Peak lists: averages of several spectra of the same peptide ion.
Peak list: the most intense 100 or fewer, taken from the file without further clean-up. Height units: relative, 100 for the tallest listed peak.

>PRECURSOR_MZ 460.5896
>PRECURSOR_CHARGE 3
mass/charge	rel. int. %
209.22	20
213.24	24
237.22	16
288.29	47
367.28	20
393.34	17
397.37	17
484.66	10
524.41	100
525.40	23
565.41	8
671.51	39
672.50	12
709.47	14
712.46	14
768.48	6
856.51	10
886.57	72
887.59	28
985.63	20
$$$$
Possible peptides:
1. SGHIVTNFHVIR (high)
Intensity explained: 79%; Bonds covered: 6 of 11
Peak annotations: 288.29 -> y2 +IR; 524.41 -> y4 +HV; 671.51 -> y5 +F; 393.34 -> y6^2 +N; 886.57 -> y7 +T; 985.63 -> y8 +V; 709.47 -> b7; 856.51 -> b8 +F; 768.48 -> y6-NH3; 367.28 -> a4 or y9^3; 525.40 -> y4+i; 672.50 -> y5+i; 887.59 -> y7+i

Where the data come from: Sample organism: Zea mays. Method used for fragmentation: HCD. Fragment tolerance: 0.5 m/z.